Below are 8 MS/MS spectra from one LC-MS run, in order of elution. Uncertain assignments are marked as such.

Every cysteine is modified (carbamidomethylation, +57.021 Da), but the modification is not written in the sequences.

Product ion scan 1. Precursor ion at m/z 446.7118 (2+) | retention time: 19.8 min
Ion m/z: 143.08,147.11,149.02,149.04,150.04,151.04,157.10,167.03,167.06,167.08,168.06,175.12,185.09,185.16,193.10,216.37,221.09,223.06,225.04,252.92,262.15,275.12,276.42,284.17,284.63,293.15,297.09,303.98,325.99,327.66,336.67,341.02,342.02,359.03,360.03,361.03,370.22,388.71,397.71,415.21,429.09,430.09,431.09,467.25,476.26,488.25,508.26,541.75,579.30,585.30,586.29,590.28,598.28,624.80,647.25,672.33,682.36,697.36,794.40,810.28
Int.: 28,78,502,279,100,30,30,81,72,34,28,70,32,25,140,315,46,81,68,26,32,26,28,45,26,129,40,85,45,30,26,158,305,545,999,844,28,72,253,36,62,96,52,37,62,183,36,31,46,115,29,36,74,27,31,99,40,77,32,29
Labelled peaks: 175.12 y1, 193.10 a2, 221.09 b2, 262.15 y2, 293.15 y5^2+, 327.66 y6-18^2+, 336.67 y6^2+, 488.25 y4, 585.30 y5, 672.33 y6
What it could be:
  GYSPPESR (probable, 90%)
Intensity explained: 12%
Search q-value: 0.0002
Species: Bos taurus

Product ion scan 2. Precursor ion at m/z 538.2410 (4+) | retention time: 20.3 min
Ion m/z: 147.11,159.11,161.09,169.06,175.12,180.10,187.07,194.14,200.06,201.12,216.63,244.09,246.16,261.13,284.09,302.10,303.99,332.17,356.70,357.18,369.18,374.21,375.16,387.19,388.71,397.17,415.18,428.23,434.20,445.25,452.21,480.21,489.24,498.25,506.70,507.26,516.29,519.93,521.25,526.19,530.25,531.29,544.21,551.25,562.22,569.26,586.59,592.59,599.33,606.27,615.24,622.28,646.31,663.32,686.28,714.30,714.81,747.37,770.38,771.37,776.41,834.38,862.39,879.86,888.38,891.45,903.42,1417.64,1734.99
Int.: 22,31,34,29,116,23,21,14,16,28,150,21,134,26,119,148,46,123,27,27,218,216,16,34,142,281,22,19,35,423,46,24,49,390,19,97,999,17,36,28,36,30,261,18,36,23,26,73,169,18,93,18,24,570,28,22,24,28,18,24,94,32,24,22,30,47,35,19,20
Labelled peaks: 161.09 a2, 175.12 y1, 397.17 b8-17^2+, 531.29 y5, 569.26 b6-17, 592.59 y16^3+, 606.27 y11^2+, 646.31 y6, 714.30 y13^2+, 714.81 y13^2+ 13C, 747.37 y7, 862.39 y8, 879.86 y16-17^2+, 888.38 y16^2+
What it could be:
  TSSVPNHSEPDHDTDAGVER (probable, 90%)
Intensity explained: 12%
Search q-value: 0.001
Species: Bos taurus

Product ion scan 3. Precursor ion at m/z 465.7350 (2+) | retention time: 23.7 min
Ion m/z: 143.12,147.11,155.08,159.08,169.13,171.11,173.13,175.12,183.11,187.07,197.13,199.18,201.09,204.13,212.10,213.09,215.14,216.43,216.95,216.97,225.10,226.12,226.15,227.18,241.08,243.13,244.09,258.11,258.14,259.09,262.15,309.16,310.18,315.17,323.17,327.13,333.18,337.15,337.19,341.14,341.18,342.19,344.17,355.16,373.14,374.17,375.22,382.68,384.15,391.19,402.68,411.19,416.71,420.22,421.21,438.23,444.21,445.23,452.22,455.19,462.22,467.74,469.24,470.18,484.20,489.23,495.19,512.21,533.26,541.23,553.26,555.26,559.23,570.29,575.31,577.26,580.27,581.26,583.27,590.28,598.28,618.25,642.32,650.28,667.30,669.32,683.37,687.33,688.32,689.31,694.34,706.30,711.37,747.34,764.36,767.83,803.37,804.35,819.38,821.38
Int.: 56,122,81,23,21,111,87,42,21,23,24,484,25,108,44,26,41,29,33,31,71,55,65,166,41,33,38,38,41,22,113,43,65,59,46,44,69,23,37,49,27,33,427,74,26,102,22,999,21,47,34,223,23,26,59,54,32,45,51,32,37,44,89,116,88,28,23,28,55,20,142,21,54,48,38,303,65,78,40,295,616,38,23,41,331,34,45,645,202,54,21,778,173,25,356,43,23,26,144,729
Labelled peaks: 175.12 y1, 262.15 y2, 462.22 y4, 469.24 b6, 533.26 y5, 570.29 a7, 580.27 b7-18, 598.28 b7, 669.32 b8, 711.37 y7-18
What it could be:
  GGSPVAEASR (uncertain, 50%)
Probable second peptide in the scan: KPDQEIPGAEEGK [z=3] - 147.11 y1, 204.13 y2, 226.15 b2, 333.18 y3, 341.18 b3, 590.28 y6, 687.33 y7

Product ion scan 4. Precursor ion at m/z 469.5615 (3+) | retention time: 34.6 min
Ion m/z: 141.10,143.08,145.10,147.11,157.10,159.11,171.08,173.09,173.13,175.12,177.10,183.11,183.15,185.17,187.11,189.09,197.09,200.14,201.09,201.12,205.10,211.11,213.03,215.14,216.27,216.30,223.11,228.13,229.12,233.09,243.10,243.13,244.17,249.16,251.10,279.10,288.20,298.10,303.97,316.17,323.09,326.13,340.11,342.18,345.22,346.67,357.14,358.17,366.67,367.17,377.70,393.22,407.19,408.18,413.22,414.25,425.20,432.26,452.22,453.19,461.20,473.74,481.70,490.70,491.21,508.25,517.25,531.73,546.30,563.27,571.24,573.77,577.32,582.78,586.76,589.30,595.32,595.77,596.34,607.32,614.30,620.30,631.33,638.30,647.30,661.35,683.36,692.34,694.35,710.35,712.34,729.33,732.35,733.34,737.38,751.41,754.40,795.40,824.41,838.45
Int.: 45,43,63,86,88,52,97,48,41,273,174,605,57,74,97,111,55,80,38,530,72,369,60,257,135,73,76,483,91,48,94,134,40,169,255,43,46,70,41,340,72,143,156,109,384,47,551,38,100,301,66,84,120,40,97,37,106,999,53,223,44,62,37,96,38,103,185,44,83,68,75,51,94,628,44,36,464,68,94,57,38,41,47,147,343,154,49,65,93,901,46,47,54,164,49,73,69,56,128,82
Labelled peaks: 175.12 y1, 215.14 a2, 243.13 b2, 316.17 y5^2+, 473.74 y8^2+, 508.25 y9-18^2+, 517.25 y9^2+, 573.77 y10-18^2+, 582.78 y10^2+, 614.30 y5-17, 631.33 y5, 638.30 y11-18^2+, 647.30 y11^2+, 729.33 y6-17
What it could be:
  IEMSSLDGENRR (secure, 99%)
Intensity explained: 19%
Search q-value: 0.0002
Species: Bos taurus

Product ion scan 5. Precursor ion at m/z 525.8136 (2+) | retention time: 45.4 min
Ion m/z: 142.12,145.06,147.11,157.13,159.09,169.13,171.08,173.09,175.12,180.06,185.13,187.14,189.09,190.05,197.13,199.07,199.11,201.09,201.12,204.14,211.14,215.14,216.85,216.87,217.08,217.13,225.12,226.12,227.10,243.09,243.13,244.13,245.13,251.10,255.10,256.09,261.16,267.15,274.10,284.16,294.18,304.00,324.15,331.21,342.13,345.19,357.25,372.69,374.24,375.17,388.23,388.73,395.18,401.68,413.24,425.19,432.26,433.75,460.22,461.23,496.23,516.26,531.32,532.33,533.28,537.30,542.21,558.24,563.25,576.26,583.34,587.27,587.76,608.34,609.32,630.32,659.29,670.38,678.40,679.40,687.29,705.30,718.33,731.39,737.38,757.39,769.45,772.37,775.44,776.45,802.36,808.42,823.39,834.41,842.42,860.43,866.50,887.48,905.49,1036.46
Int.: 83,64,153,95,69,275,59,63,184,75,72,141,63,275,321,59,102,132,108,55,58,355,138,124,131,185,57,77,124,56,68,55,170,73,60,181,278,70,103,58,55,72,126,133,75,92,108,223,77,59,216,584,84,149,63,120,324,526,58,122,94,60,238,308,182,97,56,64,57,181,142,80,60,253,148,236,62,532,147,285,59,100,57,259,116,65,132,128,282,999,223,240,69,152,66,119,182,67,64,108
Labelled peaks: 147.11 y1, 157.13 a2, 185.13 b2, 357.25 y3, 433.75 y8^2+, 583.34 y5, 670.38 y6, 769.45 y7, 866.50 y8
What it could be:
  LAPVSPEPIK (probable, 90%)
Intensity explained: 13%
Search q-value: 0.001
Probable second peptide in the scan: EIAEAYLGGK [z=2] - 204.14 y2, 243.13 b2, 261.16 y3, 374.24 y4, 537.30 y5, 608.34 y6, 737.38 y7, 808.42 y8

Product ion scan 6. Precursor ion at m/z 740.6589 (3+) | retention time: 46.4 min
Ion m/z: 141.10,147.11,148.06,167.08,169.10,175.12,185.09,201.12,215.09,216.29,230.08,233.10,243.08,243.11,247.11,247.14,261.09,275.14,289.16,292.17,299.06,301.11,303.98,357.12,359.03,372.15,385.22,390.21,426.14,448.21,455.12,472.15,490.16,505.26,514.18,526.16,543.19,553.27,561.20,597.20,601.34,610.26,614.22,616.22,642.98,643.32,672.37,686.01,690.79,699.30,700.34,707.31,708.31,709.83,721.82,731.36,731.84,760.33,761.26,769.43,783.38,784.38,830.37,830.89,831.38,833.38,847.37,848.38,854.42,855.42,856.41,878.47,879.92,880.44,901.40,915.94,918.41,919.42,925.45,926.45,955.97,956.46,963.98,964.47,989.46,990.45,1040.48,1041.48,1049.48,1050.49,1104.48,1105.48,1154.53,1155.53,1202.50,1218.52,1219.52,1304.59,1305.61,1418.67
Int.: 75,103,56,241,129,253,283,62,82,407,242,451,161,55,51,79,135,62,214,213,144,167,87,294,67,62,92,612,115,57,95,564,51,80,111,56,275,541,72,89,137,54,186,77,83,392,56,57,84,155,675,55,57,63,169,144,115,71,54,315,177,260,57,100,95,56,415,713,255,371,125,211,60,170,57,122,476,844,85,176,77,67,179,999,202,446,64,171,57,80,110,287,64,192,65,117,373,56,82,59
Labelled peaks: 175.12 y1, 292.17 a3, 385.22 y8^2+, 601.34 y6, 672.37 y7, 707.31 b8, 721.82 y14^2+, 760.33 b9-18, 769.43 y8, 1155.53 y11-18
What it could be:
  TFASGDGAAPGDEDCPAGGLAQR (probable, 90%)
Intensity explained: 8%
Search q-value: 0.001
Species: Bos taurus
Probable second peptide in the scan: EMNDAAM[+15.9949]FYTNR [z=2] - 261.09 b2, 289.16 y2, 390.21 y3, 490.16 b4, 553.27 y4, 700.34 y5, 847.37 y6, 918.41 y7, 989.46 y8, 1104.48 y9, 1218.52 y10

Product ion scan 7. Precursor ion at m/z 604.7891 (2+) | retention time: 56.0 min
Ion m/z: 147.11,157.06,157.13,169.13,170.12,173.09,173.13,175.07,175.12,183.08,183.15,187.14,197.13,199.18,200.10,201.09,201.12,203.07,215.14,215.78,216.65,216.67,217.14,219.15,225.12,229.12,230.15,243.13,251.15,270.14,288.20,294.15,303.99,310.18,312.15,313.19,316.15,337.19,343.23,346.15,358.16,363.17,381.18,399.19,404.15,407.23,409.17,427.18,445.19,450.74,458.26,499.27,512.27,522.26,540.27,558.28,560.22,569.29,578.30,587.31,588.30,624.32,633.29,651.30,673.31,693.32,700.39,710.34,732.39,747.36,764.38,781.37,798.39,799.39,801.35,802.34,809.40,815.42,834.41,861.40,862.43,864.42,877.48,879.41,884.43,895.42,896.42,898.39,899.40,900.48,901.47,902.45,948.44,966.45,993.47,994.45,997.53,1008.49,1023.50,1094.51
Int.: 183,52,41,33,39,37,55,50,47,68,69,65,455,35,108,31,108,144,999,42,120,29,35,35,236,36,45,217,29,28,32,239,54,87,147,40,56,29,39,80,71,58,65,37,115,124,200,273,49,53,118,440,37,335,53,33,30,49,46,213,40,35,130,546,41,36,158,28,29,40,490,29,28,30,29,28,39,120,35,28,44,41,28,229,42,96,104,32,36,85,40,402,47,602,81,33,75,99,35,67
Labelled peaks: 147.11 y1, 173.13 internal LS-28, 175.07 internal SD-28, 201.12 internal LS, 203.07 internal SD, 215.14 a2, 225.12 b2-18, 229.12 internal DL, 230.15 y2-64, 243.13 b2, 294.15 y2, 312.15 b3-18, 316.15 internal LSD, 343.23 y3-64, 358.16 internal DLE, 407.23 y3, 427.18 b4-18, 445.19 b4, 458.26 y4-64, 522.26 y4, 540.27 y9^2+, 558.28 b5, 587.31 y5-64, 633.29 y5-18, 651.30 y5, 700.39 y6-64, 747.36 y6-17, 764.38 y6, 802.34 b7, 815.42 y7-64, 861.40 y7-18, 879.41 y7, 902.45 y8-64, 948.44 y8-18, 966.45 y8
What it could be:
  ELSDLEDLM[+15.9949]K (secure, 99%)
Intensity explained: 61%
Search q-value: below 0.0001
Species: Bos taurus

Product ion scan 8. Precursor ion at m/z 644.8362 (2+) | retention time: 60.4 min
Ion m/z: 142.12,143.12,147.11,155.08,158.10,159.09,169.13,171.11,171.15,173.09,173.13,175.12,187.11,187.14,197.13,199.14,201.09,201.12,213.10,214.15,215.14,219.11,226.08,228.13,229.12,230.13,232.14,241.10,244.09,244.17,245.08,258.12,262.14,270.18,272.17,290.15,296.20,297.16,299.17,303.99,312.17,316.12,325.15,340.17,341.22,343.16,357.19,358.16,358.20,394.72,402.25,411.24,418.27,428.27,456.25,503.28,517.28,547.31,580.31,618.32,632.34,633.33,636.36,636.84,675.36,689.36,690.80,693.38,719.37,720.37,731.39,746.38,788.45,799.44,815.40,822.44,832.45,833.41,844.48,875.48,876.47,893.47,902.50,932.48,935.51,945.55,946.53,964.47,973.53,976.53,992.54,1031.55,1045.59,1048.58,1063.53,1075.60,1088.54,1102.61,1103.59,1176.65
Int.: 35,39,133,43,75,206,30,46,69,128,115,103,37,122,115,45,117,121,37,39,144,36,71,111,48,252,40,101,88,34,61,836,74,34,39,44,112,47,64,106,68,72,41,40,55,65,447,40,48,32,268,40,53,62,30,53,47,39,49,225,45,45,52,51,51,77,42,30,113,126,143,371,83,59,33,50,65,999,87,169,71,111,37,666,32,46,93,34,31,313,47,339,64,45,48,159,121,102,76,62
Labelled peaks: 143.12 internal AV-28, 155.08 internal AT-18, 159.09 Imm-W, 171.11 internal AV, 171.15 internal VV-28, 173.09 internal AT, 175.12 y1, 187.11 internal VS, 199.14 internal VV, 228.13 internal GIG, 230.13 a2, 232.14 y2, 258.12 b2, 270.18 internal AVV, 343.16 internal DGIG, 357.19 b3, 402.25 y4, 517.28 y5, 618.32 y6, 689.36 y7, 746.38 y8, 815.40 y9-18, 833.41 y9, 932.48 y10, 1031.55 y11
What it could be:
  WAVVSGATDGIGR (secure, 99%)
Intensity explained: 50%
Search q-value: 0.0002
Species: Bos taurus
Probable second peptide in the scan: LTVTSLQETGLK [z=2] - 147.11 y1, 215.14 b2, 418.27 y4, 547.31 y5, 675.36 y6, 788.45 y7, 875.48 y8, 973.53 b9, 976.53 y9, 1075.60 y10, 1176.65 y11

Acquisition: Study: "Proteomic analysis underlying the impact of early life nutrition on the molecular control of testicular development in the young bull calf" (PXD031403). The sample analysed here came from Bos taurus. Conditions of this sample: material: testes parenchyma. Digestion: trypsin. Acquisition details: instrument Q Exactive, fragmentation HCD.